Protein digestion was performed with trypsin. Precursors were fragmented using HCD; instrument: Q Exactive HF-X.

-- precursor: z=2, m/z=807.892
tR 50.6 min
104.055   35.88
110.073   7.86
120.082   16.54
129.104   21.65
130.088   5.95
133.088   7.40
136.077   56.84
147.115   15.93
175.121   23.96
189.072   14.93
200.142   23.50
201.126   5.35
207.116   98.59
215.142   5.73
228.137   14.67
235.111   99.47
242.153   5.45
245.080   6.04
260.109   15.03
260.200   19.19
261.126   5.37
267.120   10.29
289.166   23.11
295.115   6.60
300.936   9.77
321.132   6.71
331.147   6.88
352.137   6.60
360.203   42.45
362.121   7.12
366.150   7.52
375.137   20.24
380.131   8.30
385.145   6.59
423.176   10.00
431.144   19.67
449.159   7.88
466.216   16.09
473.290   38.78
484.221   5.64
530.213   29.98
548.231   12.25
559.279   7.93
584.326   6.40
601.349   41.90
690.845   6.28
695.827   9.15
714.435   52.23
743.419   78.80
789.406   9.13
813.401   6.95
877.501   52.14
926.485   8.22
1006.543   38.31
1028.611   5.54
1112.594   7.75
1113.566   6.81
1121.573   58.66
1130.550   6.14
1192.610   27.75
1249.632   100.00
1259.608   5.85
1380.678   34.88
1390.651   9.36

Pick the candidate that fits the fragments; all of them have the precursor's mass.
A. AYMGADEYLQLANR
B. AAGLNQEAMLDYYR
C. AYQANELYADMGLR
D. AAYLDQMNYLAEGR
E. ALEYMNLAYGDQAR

Option A. Ion matches (b and y): 16 for A, 2 for B, 4 for C, 1 for D and 1 for E.

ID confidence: 99%
Assignments:
ion	m/z
immonium M	104.055
immonium Y	136.077
y1+	175.121
internal-MG	189.072
a2+	207.116
b2+	235.111
internal-LQ	242.153
internal-DE	245.080
internal-MGA	260.109
internal-YM-CO	267.120
y2+	289.166
internal-YM	295.115
internal-YMG	352.137
y3+	360.203
b3+	366.150
internal-MGAD	375.137
b4+	423.176
y4+	473.290
y5-NH3+	584.326
y5+	601.349
y12++	690.845
y6+	714.435
y7+	877.501
y8+	1006.543
y9+	1121.573
y10+	1192.610
y11+	1249.632
y12+	1380.678